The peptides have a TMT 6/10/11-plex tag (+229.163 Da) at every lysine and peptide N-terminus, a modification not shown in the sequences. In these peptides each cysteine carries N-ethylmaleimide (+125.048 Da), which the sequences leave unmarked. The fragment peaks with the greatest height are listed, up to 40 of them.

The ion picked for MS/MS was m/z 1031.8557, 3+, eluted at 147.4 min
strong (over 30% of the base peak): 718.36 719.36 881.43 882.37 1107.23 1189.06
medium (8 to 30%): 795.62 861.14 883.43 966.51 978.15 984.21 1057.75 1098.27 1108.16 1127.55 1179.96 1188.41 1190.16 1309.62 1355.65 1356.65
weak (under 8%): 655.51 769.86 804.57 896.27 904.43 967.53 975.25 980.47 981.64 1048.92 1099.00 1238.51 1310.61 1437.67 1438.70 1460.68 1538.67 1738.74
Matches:
- YFAGNLASGGAAGATSLCFVYPLDFAR [high, 90%]
Mods: only the fixed ones
Calculated mass: 3092.5269 Da
Share of listed intensity explained: 77%
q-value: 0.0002
Precursor neutral mass: 3092.545 Da
Order not fixed by the main ion series: Y1-A7, S8-A11, G13-A14, S16-L17, P22-A26
Peak identities: 655.51 (b12(2+)), 718.36 (y6), 769.86 (b15(2+)), 804.57 (b16-18(2+)), 861.14 (b17-18(2+)), 881.43 (y7), 882.37 (y7 M+1), 966.51 (b7), 967.53 (b7 M+1), 980.47 (y8), 984.21 (b18(2+)), 1057.75 (b19(2+)), 1098.27 (b20-18(2+)), 1107.23 (b20(2+)), 1127.55 (y9), 1179.96 (b21-18(2+) or b21-17(2+)), 1189.06 (b21(2+)), 1238.51 (b11), 1309.62 (b12), 1310.61 (b12 M+1), 1355.65 (y10), 1356.65 (y10 M+1), 1437.67 (b14), 1438.70 (b14 M+1), 1460.68 (b26(2+)), 1738.74 (b17)

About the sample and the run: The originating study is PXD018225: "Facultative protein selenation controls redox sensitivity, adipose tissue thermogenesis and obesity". Material from Mus musculus was analysed. Protease for the digest: trypsin. Fragmentation by CID; spectra measured on LTQ Orbitrap Velos. Fragments were measured at unit resolution, so match them within 0.5 m/z.